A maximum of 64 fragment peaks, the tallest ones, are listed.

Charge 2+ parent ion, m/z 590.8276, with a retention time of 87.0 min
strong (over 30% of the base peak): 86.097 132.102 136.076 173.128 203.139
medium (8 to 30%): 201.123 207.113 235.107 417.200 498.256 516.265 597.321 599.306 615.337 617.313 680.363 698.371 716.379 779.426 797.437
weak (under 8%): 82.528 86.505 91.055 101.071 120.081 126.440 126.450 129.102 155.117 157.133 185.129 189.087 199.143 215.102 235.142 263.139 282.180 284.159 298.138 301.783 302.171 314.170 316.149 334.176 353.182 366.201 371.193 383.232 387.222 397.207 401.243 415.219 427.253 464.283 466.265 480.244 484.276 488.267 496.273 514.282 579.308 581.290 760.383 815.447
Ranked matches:
1) TVTSLDVVYAL	99%
PTMs: none; Calculated mass: 1179.6387 Da; Precursor error: +1.6 ppm; Matched intensity: 79%; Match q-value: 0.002; Peptide ends: one end was not made by the enzyme; Residues the ladder does not order: T1-V2, S4-D6
Labelled peaks: 86.097 [immonium L/I], 132.102 [y1], 136.076 [immonium Y], 173.128 [a2], 185.129 [y2-H2O], 189.087 [internal TS], 199.143 [internal VV], 201.123 [b2], 203.139 [y2], 207.113 [internal YA-CO], 215.102 [internal DV], 235.107 [internal YA], 235.142 [internal VY-CO], 263.139 [internal VY], 284.159 [b3-H2O], 298.138 [internal SLD-H2O], 302.171 [b3], 314.170 [internal DVV], 316.149 [internal SLD], 334.176 [internal VYA], 366.201 [y3], 371.193 [b4-H2O], 415.219 [internal SLDV], 417.200 [internal TSLD], 427.253 [internal LDVV], 484.276 [b5-H2O], 599.306 [b6-H2O], 617.313 [b6], 698.371 [b7-H2O], 716.379 [b7], 797.437 [b8-H2O], 815.447 [b8]

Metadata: Sampled organism(s): Sordaria macrospora. Recorded for this sample: strain: R19027 (wild type); genotype: wild type; genome: PRJNA391581; material: mycelium; time: 7 days; medium: BMM liquid medium; method: trypsin digestion, pH 8. Digestion of the proteins employed trypsin.